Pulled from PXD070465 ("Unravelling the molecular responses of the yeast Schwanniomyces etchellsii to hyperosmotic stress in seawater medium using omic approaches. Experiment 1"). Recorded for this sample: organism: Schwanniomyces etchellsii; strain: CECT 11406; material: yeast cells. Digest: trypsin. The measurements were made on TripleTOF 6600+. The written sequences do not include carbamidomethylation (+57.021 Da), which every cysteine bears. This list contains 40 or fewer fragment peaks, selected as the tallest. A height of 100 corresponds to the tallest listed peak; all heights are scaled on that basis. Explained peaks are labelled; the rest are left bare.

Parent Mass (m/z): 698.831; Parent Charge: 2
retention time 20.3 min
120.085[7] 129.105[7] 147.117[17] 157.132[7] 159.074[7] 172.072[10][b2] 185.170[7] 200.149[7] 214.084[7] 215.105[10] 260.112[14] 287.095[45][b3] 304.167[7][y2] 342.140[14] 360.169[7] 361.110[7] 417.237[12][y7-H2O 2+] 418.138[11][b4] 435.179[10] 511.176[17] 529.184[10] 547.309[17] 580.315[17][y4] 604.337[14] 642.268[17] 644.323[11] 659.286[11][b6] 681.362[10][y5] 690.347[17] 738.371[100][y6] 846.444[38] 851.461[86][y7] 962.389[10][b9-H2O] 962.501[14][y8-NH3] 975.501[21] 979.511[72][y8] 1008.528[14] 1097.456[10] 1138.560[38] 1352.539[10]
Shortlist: {"GNDMQIGTYIER": "99%"}
Molecular formula: C58H93N17O21S
Theoretical neutral mass: 1395.6453 Da
Observed mass: 1395.647 Da
Stretches of unproven order: G1-N2, Y9-I10, E11-R12